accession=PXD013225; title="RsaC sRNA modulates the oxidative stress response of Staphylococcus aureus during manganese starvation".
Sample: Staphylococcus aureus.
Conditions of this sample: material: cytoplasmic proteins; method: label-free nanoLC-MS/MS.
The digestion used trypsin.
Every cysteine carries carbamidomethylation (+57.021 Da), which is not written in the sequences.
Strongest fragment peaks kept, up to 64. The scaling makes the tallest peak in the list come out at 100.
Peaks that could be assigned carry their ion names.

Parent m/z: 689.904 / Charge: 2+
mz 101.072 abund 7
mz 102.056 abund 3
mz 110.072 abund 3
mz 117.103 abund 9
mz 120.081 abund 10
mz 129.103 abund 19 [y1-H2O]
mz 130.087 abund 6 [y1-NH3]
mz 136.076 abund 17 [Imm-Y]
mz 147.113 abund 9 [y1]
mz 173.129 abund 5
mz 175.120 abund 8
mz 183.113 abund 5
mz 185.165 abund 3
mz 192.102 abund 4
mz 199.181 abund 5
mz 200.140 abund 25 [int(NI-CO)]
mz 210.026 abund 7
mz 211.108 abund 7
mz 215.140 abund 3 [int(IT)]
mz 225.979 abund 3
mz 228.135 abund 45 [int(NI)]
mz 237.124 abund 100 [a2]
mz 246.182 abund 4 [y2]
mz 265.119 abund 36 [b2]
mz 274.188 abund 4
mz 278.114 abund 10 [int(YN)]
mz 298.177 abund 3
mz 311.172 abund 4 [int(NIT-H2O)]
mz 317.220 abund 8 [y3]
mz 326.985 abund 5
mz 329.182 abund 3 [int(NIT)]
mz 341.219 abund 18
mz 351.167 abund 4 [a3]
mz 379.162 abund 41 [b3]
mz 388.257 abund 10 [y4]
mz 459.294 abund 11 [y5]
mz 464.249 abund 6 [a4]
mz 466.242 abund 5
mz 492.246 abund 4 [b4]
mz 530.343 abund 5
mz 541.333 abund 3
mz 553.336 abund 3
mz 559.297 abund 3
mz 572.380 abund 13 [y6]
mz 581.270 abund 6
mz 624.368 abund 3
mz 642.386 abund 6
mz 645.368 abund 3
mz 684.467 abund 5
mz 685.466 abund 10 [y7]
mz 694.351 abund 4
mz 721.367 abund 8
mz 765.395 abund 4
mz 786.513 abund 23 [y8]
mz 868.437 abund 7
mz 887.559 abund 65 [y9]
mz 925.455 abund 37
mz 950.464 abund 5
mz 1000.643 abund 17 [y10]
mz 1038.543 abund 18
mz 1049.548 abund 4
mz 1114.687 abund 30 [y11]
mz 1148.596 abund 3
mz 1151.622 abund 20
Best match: TYNITTLLAAAVK
Est. probability: 0.99
Close rivals: none
Mods: none; Molecular formula: C63H107N15O19; Calculated monoisotopic mass: 1377.7868 Da; Intensity explained: 67%; Bond coverage: 11 of 12; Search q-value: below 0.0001; Protein match: Probable malate:quinone oxidoreductase 2 (mqo2, P65424); Position in protein: 342-354; Species: Staphylococcus aureus; Order taken from the database: T1-Y2